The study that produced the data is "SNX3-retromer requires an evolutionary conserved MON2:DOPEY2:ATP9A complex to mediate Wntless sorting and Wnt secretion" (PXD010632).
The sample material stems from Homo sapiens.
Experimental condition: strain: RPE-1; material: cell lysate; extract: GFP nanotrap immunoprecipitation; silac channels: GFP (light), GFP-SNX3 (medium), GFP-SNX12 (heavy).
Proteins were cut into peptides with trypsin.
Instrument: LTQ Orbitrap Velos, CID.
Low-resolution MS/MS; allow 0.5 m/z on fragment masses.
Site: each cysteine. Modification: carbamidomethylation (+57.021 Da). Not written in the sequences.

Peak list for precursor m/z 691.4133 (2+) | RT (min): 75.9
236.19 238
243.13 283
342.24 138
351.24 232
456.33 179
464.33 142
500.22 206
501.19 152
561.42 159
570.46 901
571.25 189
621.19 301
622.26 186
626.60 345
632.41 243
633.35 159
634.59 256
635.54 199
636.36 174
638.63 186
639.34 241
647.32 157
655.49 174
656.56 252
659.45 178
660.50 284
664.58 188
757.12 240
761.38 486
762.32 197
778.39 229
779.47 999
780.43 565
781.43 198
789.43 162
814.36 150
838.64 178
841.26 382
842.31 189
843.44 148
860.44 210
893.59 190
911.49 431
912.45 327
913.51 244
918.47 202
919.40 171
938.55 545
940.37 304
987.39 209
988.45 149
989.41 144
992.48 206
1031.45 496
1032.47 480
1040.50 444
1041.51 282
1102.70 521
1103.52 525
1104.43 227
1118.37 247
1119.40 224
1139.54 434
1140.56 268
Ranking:
1. IEVEK[Label:2H(4)]PFAIAK[Label:2H(4)]E [very strong, 99%]
Elemental formula: C64H96[2H]8N14O19
Monoisotopic mass: 1380.8104 Da
Matched intensity: 36%
Cleavages seen: 7 of 11
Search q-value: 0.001
Source protein: Peptidyl-prolyl cis-trans isomerase B (PPIB, P23284)
Protein's organism: Homo sapiens
Observed mass: 1380.812 Da
Order taken from the database: I1-E2, P6-A8, K11-E12
Fragment matches: 351.24 = y3, 464.33 = y4, 779.47 = y7, 911.49 = y8, 456.33 = y8++, 1040.50 = y9, 1139.54 = y10, 570.46 = y10++, 243.13 = b2, 342.24 = b3, 918.47 = b8, 1031.45 = b9, 1102.70 = b10, 780.43 = y7 iso1, 1041.51 = y9 iso1, 1140.56 = y10 iso1